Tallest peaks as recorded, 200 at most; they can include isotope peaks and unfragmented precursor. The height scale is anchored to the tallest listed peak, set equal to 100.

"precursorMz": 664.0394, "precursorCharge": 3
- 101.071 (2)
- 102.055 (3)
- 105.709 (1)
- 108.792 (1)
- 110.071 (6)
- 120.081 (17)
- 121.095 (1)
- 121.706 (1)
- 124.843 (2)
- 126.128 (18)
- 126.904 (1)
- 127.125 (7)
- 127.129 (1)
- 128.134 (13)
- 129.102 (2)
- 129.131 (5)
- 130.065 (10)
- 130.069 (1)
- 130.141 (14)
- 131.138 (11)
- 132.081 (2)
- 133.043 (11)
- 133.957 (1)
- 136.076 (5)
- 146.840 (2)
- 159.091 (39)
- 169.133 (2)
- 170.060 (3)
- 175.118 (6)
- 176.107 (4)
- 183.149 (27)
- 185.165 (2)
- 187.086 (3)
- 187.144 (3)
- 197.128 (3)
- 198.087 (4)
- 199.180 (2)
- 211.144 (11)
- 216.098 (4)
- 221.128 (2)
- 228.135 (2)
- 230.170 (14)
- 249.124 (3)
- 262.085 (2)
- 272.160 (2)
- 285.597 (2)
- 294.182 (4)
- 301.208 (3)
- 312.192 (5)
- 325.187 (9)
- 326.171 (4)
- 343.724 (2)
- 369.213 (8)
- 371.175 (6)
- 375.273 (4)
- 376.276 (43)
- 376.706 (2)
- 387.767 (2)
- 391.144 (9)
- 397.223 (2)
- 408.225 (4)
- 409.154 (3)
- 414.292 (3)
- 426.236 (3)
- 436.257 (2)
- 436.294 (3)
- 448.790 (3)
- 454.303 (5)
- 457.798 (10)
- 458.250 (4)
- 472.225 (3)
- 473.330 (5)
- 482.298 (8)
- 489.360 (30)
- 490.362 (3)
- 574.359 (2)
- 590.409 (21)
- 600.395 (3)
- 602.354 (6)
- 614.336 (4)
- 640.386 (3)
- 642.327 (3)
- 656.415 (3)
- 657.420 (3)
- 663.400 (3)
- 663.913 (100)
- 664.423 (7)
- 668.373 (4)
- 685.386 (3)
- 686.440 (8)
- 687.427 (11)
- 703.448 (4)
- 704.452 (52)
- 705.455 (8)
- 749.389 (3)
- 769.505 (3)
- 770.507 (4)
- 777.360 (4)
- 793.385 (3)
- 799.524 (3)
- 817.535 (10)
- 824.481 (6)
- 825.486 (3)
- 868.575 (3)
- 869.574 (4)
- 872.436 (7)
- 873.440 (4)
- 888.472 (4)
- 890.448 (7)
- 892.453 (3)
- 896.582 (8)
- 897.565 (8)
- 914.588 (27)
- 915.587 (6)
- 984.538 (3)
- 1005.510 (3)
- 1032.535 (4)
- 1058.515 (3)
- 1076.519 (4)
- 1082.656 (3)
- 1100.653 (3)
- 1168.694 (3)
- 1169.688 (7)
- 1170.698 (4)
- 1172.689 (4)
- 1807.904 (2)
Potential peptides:
* FTC(+57.02)PLTGIWPINTLK(+229.16) (almost certain)
Modified residues: carbamidomethylation on C3 and a TMT 6/10/11-plex tag on K15 | Elemental formula: C91[13C]4H149N20[15N]O23S | Matched intensity: 63% | From protein: Beta-2-glycoprotein 1 (APOH, A0ABI7X0V5) | Taxon: Felis catus | Order not shown by the fragments: F1-T2, P4-G7
Ion assignments: Imm-F (120.081); reporter (126.128); reporter (127.125); reporter (127.129); reporter (128.134); reporter (129.131); reporter (130.141); reporter (131.138); Imm-C(cam) (133.043); Imm-W (159.091); internal PL-CO (183.149); internal NT-H2O (198.087); internal PL (211.144); internal NT (216.098); a2 (221.128); internal IN (228.135); intact tag (230.170); b2 (249.124); internal TC(+57.02) (262.085); internal LTG (272.160); internal PLT-H2O (294.182); internal PLT (312.192); internal PIN (325.187); y4-H2O 2+ (343.724); internal PLTG (369.213); internal C(+57.02)PL (371.175); y1 (376.276); b3-H2O (391.144); internal IWP (397.223); b3 (409.154); internal PINT (426.236); y6-H2O 2+ (448.790); y6 2+ (457.798); internal TC(+57.02)PL (472.225); internal PLTGI (482.298); y2 (489.360); y2 13C (490.362); y3 (590.409); internal PLTGIW (668.373); y4-H2O (686.440); y4-NH3 (687.427); y4 (704.452); y4 13C (705.455); b7 (777.360); y5-H2O (799.524); y5 (817.535); b8-H2O (872.436); b8-H2O 13C (873.440); b8 (890.448); y6-H2O (896.582); y6-NH3 (897.565); y6 (914.588); y6 13C (915.587); b9-H2O (1058.515); b9 (1076.519); y7-H2O (1082.656)

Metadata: Sample from Felis catus. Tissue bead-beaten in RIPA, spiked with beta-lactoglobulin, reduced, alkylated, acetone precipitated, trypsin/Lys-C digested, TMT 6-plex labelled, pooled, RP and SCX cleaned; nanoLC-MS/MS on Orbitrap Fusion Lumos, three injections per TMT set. Experimental condition: material: kidney medulla. Peptides were produced with trypsin as the protease. MS/MS acquired on Orbitrap Fusion Lumos.